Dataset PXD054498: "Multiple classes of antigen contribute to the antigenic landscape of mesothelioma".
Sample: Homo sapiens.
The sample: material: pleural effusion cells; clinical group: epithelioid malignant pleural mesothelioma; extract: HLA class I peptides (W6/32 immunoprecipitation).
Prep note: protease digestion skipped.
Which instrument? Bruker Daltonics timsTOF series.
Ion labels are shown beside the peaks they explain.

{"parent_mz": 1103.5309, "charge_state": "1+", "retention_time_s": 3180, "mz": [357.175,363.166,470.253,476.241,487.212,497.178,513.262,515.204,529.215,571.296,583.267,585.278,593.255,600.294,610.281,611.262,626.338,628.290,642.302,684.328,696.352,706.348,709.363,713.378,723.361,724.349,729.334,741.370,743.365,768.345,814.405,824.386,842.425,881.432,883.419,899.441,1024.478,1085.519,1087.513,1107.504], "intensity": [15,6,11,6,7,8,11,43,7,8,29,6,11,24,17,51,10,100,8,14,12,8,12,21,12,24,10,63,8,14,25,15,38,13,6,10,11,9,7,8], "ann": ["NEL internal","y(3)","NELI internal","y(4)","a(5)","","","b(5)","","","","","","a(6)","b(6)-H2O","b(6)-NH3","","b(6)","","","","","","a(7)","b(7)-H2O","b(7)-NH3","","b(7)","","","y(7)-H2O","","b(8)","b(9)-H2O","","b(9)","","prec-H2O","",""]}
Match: DGVNELITGW (0.99)
Error: -5.3 ppm
Intensity explained: 69%
Bonds covered: 5 of 9
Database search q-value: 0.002
Measured neutral mass: 1102.524 Da